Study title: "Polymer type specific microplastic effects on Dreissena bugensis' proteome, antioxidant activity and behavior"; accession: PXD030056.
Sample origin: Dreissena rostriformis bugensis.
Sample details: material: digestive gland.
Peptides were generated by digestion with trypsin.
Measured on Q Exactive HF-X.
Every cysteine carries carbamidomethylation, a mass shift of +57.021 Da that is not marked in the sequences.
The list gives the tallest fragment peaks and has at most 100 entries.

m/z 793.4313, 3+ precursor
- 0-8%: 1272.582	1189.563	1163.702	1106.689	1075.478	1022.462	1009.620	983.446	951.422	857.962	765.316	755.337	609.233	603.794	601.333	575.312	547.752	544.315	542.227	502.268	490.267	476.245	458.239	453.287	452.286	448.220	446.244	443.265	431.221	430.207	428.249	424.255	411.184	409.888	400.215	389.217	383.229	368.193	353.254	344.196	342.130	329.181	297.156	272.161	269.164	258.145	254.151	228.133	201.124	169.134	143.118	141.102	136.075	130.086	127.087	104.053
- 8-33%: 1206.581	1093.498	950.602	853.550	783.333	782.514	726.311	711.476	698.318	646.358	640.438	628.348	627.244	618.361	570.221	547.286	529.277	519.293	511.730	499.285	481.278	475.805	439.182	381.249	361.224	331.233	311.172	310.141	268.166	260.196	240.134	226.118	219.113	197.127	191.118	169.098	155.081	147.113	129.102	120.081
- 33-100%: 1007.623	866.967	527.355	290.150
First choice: AFAVTGVPPDEMGVGPAAAIPVALK [confident, 99%]
Modified residues: none | Formula: C109H176N26O31S | Theoretical neutral mass: 2377.2716 Da | Precursor error: +0.2 ppm | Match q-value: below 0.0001 | Observed mass: 2377.272 Da
Fragment assignments: imm. M = 104.053 | imm. F = 120.081 | int GP-28 = 127.087 | y1-18 = 129.102 | y1-17 = 130.086 | int PA-28 = 141.102 | y1 = 147.113 | int GP = 155.081 | int PA = 169.098 | int VP-28 = 169.134 | a2 = 191.118 | int VP = 197.127 | int VT = 201.124 | b2 = 219.113 | int GPA = 226.118 | int PAA = 240.134 | int GVP = 254.151 | int VTG = 258.145 | y2 = 260.196 | int PVA = 268.166 | int AVT = 272.161 | b3 = 290.150 | int GPAA = 297.156 | int PPD = 310.141 | int GVGP = 311.172 | int AVTG = 329.181 | y3 = 331.233 | int PDE = 342.130 | a4 = 361.224 | int AIPV = 381.249 | b4 = 389.217 | int PAAAI = 424.255 | int PPDE = 439.182 | y10^2 = 475.805 | b5 = 490.267 | a6 = 519.293 | y5 = 527.355 | b6-18 = 529.277 | b6 = 547.286 | int PPDEM = 570.221 | a7 = 618.361 | int PPDEMG = 627.244 | b7-18 = 628.348 | y6 = 640.438 | b7 = 646.358 | y7 = 711.476 | y8 = 782.514 | y9 = 853.550 | y18-18^2 = 857.962 | y18^2 = 866.967 | y10 = 950.602 | y11 = 1007.623 | y12 = 1106.689 | b13 = 1272.582